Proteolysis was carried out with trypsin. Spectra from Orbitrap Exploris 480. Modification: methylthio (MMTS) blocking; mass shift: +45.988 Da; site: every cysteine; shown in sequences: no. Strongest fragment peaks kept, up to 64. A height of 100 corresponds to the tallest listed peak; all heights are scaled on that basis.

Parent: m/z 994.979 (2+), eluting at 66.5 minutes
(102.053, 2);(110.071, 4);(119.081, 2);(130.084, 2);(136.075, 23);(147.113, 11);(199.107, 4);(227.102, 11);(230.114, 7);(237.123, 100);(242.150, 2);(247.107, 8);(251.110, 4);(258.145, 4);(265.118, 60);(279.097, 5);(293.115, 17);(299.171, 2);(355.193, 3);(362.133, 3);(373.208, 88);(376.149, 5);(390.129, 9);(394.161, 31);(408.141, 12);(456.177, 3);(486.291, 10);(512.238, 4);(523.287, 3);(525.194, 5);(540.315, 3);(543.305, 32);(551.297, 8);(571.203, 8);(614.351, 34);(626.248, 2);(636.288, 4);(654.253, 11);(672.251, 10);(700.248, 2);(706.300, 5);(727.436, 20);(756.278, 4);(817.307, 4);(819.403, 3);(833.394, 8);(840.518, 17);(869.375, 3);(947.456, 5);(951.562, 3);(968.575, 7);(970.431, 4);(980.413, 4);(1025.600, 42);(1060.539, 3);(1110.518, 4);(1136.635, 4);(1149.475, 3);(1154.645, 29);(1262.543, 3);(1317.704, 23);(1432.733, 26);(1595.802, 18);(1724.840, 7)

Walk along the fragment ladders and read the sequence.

Since the precursor at m/z 994.979 has charge 2+, its neutral mass is 1987.943 Da.

y series | from C-terminus | start H2O + H+ (19.018):
y1 147.113: +128.095 = K
y3 373.208: +226.095 = a gap consistent with E + P
y4 486.291: +113.083 = L/I
y 614.351: +128.060 = a gap consistent with Q, or A + G
y 727.436: +113.085 = L/I
y 840.518: +113.082 = L/I
y 968.575: +128.057 = Q
y 1025.600: +57.025 = G
y 1154.645: +129.045 = E
y 1317.704: +163.059 = Y
y 1432.733: +115.029 = D
y 1595.802: +163.069 = Y
y 1724.840: +129.038 = E
From: last y ion; to: whole peptide (MH+); difference: 264.11 = a gap consistent with T + Y

Take a proton (1.007) as the start and read the b series from the N-terminus:
b2 265.118: +264.111 = a gap consistent with T + Y
b3 394.161: +129.043 = E
b5 672.251: +278.090 = a gap consistent with D + Y, or F + M, or M + M(+15.99)

From these steps alone: <264.111>EYDYEGQLL<128.060>L<226.095>K. L stands for leucine or isoleucine, which have the same mass.

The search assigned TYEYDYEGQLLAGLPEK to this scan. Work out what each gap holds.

Gap 264.111 -> TY (264.111)
Gap 128.060 -> AG (128.059)
Gap 226.095 -> PE (226.095)
Total: 1987.941 Da calculated, 1987.943 Da from the precursor.

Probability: 99%
Annotated peaks: 147.113 [y1 +K] | 373.208 [y3 +PE] | 486.291 [y4 +L] | 614.351 [y6 +AG] | 727.436 [y7 +L] | 840.518 [y8 +L] | 968.575 [y9 +Q] | 1025.600 [y10 +G] | 1154.645 [y11 +E] | 1317.704 [y12 +Y] | 1432.733 [y13 +D] | 1595.802 [y14 +Y] | 1724.840 [y15 +E] | 265.118 [b2 +TY] | 394.161 [b3 +E] | 672.251 [b5 +YD] | 130.084 [y1-NH3] | 258.145 [y2-H2O] | 355.193 [y3-H2O] | 1136.635 [y11-H2O] | 247.107 [b2-H2O] | 376.149 [b3-H2O] | 817.307 [b6-H2O] | 237.123 [a2] | 199.107 [int(PE-CO)] | 227.102 [int(PE)] | 242.150 [int(QL)] | 279.097 [int(YD)] | 293.115 [int(YE)] | 299.171 [int(GQL)] | 390.129 [int(EYD-H2O)] | 408.141 [int(EYD)] | 456.177 [int(YEY)] | 571.203 [int(YEYD)] | 136.075 [immonium Y]